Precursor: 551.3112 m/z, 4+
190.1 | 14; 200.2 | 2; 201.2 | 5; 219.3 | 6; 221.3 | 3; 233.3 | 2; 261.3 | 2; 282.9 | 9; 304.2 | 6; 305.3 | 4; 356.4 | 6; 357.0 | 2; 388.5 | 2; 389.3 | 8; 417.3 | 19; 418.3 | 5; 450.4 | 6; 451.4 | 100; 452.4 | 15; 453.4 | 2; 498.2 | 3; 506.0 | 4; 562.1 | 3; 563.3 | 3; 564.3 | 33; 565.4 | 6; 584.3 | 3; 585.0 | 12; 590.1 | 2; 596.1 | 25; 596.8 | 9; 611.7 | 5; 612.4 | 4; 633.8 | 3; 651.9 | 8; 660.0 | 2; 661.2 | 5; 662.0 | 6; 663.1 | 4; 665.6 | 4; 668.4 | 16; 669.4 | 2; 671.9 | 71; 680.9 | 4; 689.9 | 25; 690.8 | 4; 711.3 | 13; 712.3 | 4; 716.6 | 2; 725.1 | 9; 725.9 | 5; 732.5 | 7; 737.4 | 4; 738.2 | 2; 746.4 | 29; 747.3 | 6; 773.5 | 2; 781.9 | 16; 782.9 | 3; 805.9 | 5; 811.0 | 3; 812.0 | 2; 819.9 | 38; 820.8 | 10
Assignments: 190.1 b1 | 282.9 y2(2+) | 304.2 b2 | 389.3 a3 | 417.3 b3 | 418.3 b3 iso1 | 451.4 y1 | 452.4 y1 iso1 | 506.0 y6(2+) | 564.3 y2 | 565.4 y2 iso1 | 671.9 y12(3+) | 689.9 b9(2+) | 711.3 y3 | 712.3 y3 iso1 | 746.4 b10(2+) | 819.9 b11(2+)
Assignment: (ac)-M(ox)NIDDK(itraq8)LEGLFLK(itraq8)
P(correct): 99%
Other candidates: nothing close
Modifications: acetylation on the N-terminus, oxidation on M1, an iTRAQ 8-plex tag on K6 and an iTRAQ 8-plex tag on K13 | Theoretical neutral mass: 2201.2227 Da | Bond coverage: 8 of 12 | Neutral mass: 2201.216 Da

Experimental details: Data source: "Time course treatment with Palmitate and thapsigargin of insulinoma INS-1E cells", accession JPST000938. Taxon: Rattus rattus. Sample conditions: material: INS-1E insulinoma cells; strain: INS-1E. For digestion, trypsin was used. Spectra from LTQ Orbitrap Velos, fragmentation method CID. Fragment tolerance: 0.5 m/z.